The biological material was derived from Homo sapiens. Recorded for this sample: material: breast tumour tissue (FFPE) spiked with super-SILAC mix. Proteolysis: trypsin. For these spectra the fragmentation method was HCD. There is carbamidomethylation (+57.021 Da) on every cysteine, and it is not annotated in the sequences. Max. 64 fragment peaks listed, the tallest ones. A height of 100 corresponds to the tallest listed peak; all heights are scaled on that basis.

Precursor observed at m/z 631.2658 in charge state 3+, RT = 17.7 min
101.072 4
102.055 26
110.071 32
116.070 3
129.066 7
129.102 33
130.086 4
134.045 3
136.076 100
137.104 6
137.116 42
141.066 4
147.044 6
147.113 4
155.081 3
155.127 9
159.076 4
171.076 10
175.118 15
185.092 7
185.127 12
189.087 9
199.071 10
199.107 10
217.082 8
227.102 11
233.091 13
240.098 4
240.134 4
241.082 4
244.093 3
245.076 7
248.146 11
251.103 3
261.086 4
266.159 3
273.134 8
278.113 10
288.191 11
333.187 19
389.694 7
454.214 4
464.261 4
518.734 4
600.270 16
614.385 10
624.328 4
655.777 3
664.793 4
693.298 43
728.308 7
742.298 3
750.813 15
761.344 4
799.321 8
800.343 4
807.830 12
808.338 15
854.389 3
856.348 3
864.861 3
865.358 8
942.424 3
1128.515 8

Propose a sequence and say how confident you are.
YNNN[Deamidated]GEYEESSRDASR
Posterior probability: 0.99

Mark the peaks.
  102.055 imm. E
  136.076 imm. Y
  141.066 int. AS-H2O
  159.076 int. AS
  175.118 y1+
  189.087 int. ES-CO
  199.071 int. ES-H2O
  217.082 int. ES
  261.086 b2-NH3+
  278.113 b2+
  333.187 y3+
  389.694 y7++
  454.214 y8++
  518.734 y9++
  600.270 y10++
  655.777 y11-H2O++
  664.793 y11++
  693.298 y12++
  742.298 y13-NH3++
  750.813 y13++
  761.344 y7-NH3+
  799.321 y14-NH3++
  807.830 y14++
  808.338 y14++ 13C
  856.348 y15-NH3++
  864.861 y15++

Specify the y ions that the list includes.
y1, y3, y7, y8, y9, y10, y11, y12, y13, y14 and y15.

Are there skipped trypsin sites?
Missed sites: 1, after R12.

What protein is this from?
Phosphatidylinositol 3,4,5-trisphosphate-dependent Rac exchanger 1 protein (PREX1, Q8TCU6), residues 1350 to 1365.

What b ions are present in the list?
b2.